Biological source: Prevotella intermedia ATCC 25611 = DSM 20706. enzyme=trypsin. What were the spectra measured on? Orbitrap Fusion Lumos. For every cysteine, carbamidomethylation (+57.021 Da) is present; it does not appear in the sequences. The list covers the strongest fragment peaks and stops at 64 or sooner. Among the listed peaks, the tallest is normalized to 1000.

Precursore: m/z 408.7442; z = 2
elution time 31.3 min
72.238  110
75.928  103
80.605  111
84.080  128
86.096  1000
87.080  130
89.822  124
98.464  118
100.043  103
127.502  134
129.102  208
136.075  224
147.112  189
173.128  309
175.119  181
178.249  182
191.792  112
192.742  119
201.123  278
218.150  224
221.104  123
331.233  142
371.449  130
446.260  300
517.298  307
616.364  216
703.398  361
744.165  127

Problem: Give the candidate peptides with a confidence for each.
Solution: LSVADLAK
Certainty: almost certain

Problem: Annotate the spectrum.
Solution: 84.080 is imm(K-NH3), 86.096 is imm(L/I), 129.102 is y1-H2O, 147.112 is y1, 173.128 is a2, 201.123 is b2, 218.150 is y2, 331.233 is y3, 446.260 is y4, 517.298 is y5, 616.364 is y6, 703.398 is y7